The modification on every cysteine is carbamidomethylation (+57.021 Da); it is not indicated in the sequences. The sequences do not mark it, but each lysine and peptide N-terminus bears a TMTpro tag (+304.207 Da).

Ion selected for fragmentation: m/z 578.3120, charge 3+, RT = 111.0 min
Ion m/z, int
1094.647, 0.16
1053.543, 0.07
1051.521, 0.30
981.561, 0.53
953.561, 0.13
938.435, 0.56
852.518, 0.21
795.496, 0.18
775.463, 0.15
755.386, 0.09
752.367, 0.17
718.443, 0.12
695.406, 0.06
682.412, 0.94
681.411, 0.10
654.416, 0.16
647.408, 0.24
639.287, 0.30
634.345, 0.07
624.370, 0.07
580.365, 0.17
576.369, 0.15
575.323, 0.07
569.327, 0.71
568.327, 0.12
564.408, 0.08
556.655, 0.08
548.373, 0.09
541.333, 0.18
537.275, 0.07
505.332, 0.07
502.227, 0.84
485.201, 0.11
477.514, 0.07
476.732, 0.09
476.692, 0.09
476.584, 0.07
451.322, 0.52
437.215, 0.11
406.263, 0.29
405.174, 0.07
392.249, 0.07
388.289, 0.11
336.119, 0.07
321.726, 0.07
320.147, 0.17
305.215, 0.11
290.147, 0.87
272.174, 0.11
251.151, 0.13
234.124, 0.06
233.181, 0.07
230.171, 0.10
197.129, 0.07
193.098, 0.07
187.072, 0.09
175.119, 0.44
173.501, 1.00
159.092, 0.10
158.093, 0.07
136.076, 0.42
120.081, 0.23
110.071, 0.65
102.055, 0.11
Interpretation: TYIIGELHPDDR
Match confidence: very high
Molecular formula: C71[13C]7H122N18[15N]2O24
Theoretical neutral mass: 1731.9116 Da
Precursor mass error: +1.5 ppm
Bond coverage: 11 of 11
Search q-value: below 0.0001
Protein match: Cytochrome b5 (Cyb5a, P56395)
Position in protein: 78-89
Organism: Mus musculus
Observed mass: 1731.914 Da
Residues the ladder does not order: none
Ion assignments:
102.055 → imm. E
110.071 → imm. H
136.076 → imm. Y
158.093 → y1-NH3
175.119 → y1
187.072 → GE internal
251.151 → LH internal
290.147 → y2
305.215 → intact tag
320.147 → y5²⁺
405.174 → y3
406.263 → b1
437.215 → GELH internal
485.201 → y4-NH3
502.227 → y4
541.333 → a2
569.327 → b2
639.287 → y5
654.416 → a3
682.412 → b3
752.367 → y6
795.496 → b4
852.518 → b5
938.435 → y8
953.561 → a6
981.561 → b6
1051.521 → y9
1094.647 → b7

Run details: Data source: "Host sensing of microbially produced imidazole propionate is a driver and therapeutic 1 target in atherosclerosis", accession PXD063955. The sample analysed here came from Mus musculus. The protein sample was treated with trypsin for digestion. Peptides were fragmented with HCD and the spectra were recorded on Orbitrap Fusion.